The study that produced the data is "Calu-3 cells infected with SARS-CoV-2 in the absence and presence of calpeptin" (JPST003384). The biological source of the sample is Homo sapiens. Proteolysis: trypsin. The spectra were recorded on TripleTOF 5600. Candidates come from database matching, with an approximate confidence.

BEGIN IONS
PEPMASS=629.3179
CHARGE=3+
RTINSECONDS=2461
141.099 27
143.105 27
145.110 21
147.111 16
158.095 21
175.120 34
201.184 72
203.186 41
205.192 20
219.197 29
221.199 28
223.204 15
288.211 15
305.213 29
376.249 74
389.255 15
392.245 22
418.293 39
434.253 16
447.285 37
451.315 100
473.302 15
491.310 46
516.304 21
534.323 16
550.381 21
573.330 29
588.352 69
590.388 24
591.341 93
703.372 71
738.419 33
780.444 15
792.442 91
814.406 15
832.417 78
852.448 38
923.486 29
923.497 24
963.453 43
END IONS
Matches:
#1 (itraq8)-AASGFNAMEDAQTLR (99%)
PTMs: an iTRAQ 8-plex tag on the N-terminus
Precursor error: +0.6 ppm
Intensity explained: 51%
Protein: Annexin A4 (ANXA4, P09525)
Position in protein: 10-24
Taxon: Homo sapiens
Peak assignments:
ion	m/z
y1-NH3	158.095
y1	175.120
whole tag	305.213
b1	376.249
y3	389.255
b2	447.285
b3-H2O	516.304
b3	534.323
b4-H2O	573.330
y5	588.352
b4	591.341
y6	703.372
b5	738.419
y7-H2O	814.406
y7	832.417
b6	852.448
b7	923.486
y8	963.453